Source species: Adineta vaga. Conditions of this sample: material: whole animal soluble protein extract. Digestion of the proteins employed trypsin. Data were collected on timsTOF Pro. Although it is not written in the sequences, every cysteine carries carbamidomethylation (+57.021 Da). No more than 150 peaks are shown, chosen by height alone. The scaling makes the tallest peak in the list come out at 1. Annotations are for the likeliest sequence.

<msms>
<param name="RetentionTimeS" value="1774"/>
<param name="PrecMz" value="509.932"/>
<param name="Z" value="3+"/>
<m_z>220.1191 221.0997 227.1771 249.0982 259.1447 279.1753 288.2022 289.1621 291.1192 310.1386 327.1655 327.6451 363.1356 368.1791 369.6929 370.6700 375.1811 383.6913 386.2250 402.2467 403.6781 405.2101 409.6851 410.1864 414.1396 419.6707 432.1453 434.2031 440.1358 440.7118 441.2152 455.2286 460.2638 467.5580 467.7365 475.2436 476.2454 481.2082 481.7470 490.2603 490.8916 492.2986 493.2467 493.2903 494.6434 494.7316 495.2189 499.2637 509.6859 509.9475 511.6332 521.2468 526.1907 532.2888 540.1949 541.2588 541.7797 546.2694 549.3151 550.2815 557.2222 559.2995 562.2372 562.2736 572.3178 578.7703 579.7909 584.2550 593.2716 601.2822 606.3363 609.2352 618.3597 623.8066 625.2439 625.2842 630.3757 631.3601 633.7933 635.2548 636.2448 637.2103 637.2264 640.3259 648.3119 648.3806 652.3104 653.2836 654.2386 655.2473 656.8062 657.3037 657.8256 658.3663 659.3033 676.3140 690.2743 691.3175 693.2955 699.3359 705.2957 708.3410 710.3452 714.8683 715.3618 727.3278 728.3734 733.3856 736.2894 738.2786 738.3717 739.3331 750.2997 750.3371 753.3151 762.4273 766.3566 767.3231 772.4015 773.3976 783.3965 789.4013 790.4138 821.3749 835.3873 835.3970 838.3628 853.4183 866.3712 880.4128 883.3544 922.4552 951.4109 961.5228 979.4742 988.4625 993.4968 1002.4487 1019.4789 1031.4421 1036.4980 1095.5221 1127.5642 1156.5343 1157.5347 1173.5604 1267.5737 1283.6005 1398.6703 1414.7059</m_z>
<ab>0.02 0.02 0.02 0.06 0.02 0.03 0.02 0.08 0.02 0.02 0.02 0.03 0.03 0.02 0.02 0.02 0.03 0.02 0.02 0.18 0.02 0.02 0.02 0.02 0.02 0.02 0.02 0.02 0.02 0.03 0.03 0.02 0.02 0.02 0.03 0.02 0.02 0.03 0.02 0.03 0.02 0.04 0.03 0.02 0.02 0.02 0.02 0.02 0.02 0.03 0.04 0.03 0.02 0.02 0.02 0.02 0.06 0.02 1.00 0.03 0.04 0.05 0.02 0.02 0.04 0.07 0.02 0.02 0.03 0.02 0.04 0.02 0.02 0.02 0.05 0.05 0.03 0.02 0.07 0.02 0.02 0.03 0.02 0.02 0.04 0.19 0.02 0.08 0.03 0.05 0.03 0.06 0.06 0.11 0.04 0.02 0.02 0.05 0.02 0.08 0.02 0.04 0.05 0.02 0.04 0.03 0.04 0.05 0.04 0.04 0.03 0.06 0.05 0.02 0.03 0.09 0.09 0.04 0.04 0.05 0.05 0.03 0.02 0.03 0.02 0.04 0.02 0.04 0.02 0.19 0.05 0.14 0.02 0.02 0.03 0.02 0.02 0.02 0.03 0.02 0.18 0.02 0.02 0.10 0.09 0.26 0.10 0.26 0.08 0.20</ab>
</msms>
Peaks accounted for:
289.1621: y2
402.2467: y3
549.3151: y4
648.3806: y5
762.4273: y6
922.4552: y7
1036.4980: y8
1173.5604: y9
1414.7059: y11
227.1771: b2
492.2986: b4
606.3363: b5
766.3566: b6
383.6913: b6²⁺
880.4128: b7
440.7118: b7²⁺
979.4742: b8
532.2888: y4-NH3
631.3601: y5-NH3
1019.4789: y8-NH3
1156.5343: y9-NH3
578.7703: y9-NH3²⁺
699.3359: y11-NH3²⁺
375.1811: b6-NH3²⁺
738.3717: a6
540.1949: int(QHNC)
441.2152: b7²⁺+i
1157.5347: y9-NH3+i
Sequence: ILQHNCNVFINR (prob. 0.99)
Modifications: only the fixed ones
Calculated monoisotopic mass: 1526.7776 Da
Share of listed intensity explained: 45%
Bond coverage: 10 of 11
Residues the ladder does not order: N11-R12